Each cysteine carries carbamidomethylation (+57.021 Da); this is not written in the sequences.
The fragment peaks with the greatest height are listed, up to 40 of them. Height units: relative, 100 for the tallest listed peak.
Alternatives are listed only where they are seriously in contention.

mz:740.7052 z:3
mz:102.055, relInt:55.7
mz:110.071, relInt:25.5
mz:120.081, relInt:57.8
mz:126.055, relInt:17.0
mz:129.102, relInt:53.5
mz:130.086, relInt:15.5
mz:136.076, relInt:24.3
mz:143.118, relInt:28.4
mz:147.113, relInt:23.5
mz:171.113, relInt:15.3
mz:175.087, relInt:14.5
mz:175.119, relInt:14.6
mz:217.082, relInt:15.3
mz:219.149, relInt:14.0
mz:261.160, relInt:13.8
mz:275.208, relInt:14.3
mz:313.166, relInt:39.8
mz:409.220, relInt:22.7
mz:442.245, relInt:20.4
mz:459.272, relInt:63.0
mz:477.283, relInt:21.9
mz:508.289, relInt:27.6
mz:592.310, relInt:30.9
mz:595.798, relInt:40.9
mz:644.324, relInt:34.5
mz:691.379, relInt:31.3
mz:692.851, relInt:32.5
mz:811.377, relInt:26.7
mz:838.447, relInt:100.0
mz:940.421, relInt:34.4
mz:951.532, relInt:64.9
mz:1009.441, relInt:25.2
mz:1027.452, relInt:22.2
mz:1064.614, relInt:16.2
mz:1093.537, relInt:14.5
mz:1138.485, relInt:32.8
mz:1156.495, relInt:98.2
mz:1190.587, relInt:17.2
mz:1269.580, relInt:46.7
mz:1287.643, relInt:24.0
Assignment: AVTHVGMDESEIIFVDW(ox)KK
ID confidence: 0.80
Alternatives: none
Precursor neutral mass: 2219.094 Da
Peaks accounted for: 102.06 Imm-E, 110.07 Imm-H, 120.08 Imm-F, 129.10 y1-H2O, 130.09 y1-NH3, 143.12 a2, 147.11 y1, 171.11 b2, 217.08 internal-ES, 261.16 internal-IF, 275.21 y2, 409.22 b4, 459.27 y3-H2O, 477.28 y3, 508.29 b5, 592.31 y4, 691.38 y5, 811.38 b8, 838.45 y6, 940.42 b9, 951.53 y7, 1009.44 b10-H2O, 1027.45 b10, 1064.61 y8, 1138.49 b11-H2O, 1156.50 b11, 1269.58 b12

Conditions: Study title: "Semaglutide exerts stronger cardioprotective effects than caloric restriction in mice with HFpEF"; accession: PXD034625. Material from Mus musculus was analysed. Digestion of the proteins employed trypsin. Acquired with HCD fragmentation.